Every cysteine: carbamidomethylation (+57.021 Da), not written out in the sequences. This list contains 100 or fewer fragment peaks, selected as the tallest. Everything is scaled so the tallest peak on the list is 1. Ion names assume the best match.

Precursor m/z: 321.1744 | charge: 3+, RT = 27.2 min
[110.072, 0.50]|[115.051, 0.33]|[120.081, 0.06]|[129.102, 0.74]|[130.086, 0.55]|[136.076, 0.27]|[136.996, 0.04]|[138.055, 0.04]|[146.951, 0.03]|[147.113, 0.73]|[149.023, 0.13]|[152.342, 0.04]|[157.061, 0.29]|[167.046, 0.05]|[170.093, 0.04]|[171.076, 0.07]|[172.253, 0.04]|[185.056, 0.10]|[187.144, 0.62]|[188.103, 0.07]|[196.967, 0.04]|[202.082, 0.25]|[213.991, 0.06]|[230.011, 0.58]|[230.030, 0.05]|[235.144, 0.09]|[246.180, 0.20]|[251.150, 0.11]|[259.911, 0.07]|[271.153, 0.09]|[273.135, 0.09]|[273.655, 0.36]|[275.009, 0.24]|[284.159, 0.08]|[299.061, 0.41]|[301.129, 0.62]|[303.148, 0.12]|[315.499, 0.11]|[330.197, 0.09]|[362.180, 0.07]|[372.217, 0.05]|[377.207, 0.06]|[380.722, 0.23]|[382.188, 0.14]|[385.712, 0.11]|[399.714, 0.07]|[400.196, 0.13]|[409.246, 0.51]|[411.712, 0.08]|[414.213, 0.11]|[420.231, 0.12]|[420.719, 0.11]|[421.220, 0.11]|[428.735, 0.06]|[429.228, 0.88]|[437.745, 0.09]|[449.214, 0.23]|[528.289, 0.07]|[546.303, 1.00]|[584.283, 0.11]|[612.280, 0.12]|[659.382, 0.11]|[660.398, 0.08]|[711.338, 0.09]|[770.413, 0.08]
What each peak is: 110.072 (Imm-H) | 129.102 (y1-H2O) | 130.086 (y1-NH3) | 136.076 (Imm-Y) | 147.113 (y1) | 185.056 (b2-NH3) | 202.082 (b2) | 246.180 (y2) | 251.150 (LH internal) | 273.135 (HY-CO internal) | 273.655 (y4(2+)) | 301.129 (HY internal) | 315.499 (precursor-NH3(3+)) | 330.197 (y5(2+)) | 380.722 (y6(2+)) | 400.196 (HYV internal) | 409.246 (y3) | 414.213 (LHY internal) | 428.735 (y7-H2O(2+)) | 429.228 (y7-NH3(2+)) | 437.745 (y7(2+)) | 528.289 (y4-H2O) | 546.303 (y4) | 659.382 (y5)
Top candidate: SNTLHYVK [99%]
PTMs: none; Chemical formula: C43H68N12O13; Calculated monoisotopic mass: 960.5029 Da; Error: -1.6 ppm; Intensity explained: 60%; From protein: Xaa-Pro aminopeptidase 3 (XPNPEP3, Q9NQH7); Location: 310-317; Species: Homo sapiens; Order taken from the database: none

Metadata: The sample under study is from Homo sapiens. For digestion, trypsin was used. Note that fragmentation was by HCD.